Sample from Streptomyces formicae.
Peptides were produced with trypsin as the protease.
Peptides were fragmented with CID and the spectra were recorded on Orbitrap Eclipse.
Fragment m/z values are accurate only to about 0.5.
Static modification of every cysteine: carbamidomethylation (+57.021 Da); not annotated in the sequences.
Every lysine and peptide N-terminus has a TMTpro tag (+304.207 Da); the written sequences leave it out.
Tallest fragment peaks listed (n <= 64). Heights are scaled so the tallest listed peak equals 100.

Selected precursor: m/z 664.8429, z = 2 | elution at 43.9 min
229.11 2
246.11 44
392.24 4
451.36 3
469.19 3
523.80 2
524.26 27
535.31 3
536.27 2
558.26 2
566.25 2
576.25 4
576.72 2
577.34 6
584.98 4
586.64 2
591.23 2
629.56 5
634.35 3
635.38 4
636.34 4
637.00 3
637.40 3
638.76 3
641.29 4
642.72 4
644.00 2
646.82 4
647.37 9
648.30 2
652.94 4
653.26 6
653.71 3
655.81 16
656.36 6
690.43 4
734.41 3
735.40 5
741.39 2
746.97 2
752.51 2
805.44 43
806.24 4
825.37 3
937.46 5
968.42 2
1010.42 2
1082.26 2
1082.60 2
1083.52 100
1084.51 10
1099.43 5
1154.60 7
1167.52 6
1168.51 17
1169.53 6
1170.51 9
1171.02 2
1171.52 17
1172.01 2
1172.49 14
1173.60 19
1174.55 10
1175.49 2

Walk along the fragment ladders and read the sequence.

Since the precursor at m/z 664.8429 has charge 2+, its neutral mass is 1327.671 Da.

y ladder as read from the C-terminus, with water plus a proton (19.018) as the base:
y2 246.11: +227.09 = a gap consistent with A + R, or L/I + N, or Q + V
y4 524.26: +278.15 = a gap consistent with D + Y, or F + M, or M + M(+15.99)
y6 752.51: +228.25 = a gap consistent with D + L/I, or E + V, or M + P, or N + N
y8 937.46: +184.95 = a gap consistent with A + N, or G + Q
Taking the last y ion from MH+ leaves 391.22 = S with the terminal +304.21

With a proton (1.007) as the starting point, the b ladder from the N-terminus reads:
b1 392.24: +391.23 = S with the terminal +304.21
b3 577.34: +185.10 = a gap consistent with A + N, or G + Q
b4 690.43: +113.09 = L/I
b5 805.44: +115.01 = D
b6 968.42: +162.98 = Y
b7 1083.52: +115.10 = D
b8 1154.60: +71.08 = A
MH+ - H2O - last b ion: 156.07 = R

What the steps support is S[185.10 Da]LDYDAR; they leave the rest open. Read L as L or I.

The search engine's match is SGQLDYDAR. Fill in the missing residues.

- GQ: calculated 185.080, observed 185.10
Peptide mass: 1327.669 Da (calculated).

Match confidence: near certain
Peak assignments:
y2-NH3	229.11
y2	246.11
b1	392.24
y8^2	469.19
y4	524.26
b3	577.34
precursor-H2O^2	655.81
b4	690.43
y6-H2O	734.41
y6-NH3	735.40
y6	752.51
b5	805.44
y8	937.46
b6	968.42
b7	1083.52
b7 isotope	1084.51
b8	1154.60